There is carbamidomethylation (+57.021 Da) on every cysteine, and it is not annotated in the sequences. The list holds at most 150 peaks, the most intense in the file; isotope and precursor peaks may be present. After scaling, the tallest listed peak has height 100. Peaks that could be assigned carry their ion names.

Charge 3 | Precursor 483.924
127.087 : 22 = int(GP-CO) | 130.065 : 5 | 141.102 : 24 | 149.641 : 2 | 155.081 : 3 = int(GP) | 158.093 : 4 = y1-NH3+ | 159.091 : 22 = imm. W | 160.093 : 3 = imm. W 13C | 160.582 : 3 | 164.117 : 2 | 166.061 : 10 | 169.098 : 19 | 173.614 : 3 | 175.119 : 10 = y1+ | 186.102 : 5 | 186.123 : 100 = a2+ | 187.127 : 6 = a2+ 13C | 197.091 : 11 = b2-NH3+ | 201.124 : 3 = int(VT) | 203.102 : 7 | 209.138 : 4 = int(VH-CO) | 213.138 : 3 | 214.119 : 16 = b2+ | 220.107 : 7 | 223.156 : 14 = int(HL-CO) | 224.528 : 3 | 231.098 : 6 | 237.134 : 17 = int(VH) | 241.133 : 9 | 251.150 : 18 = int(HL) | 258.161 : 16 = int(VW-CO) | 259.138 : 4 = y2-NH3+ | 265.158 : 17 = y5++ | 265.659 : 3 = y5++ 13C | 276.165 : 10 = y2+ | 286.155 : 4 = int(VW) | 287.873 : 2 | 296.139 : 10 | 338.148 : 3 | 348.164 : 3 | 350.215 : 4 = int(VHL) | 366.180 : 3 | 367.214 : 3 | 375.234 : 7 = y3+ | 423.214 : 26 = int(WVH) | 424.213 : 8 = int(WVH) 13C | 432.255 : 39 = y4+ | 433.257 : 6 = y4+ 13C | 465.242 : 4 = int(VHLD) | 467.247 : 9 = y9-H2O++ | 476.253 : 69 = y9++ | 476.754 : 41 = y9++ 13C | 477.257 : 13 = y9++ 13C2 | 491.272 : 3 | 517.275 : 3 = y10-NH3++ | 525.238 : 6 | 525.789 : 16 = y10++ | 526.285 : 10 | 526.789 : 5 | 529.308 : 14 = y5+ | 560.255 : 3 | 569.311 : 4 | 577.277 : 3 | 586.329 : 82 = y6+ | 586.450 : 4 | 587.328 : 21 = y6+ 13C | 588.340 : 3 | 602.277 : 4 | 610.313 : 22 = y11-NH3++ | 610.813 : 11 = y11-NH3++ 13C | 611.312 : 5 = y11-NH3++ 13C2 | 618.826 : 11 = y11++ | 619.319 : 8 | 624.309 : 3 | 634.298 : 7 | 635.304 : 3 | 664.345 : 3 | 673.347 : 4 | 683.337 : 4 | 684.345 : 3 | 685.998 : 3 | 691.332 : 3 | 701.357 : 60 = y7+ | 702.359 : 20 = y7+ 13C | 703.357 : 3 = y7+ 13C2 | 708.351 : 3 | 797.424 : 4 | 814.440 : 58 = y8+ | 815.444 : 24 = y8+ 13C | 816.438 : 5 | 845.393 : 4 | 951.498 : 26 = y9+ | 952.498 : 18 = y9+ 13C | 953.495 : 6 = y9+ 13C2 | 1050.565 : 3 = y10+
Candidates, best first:
#1 NVWVHLDGPGVTR (confidence 99%)
PTMs: none | Formula: C65H100N20O18 | Monoisotopic mass: 1448.7524 Da | Explained intensity: 80% | Backbone bonds with an ion: 11 of 12 | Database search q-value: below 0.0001 | Protein: Coagulation factor XIII A chain (F13A1, P00488) | Observed mass: 1448.750 Da | Residues whose order the peaks leave open: N1-V2

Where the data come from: In terms of species, the sample is from Homo sapiens. For digestion, trypsin was used. The measurements used LTQ Orbitrap Elite as the mass spectrometer and HCD for fragmentation.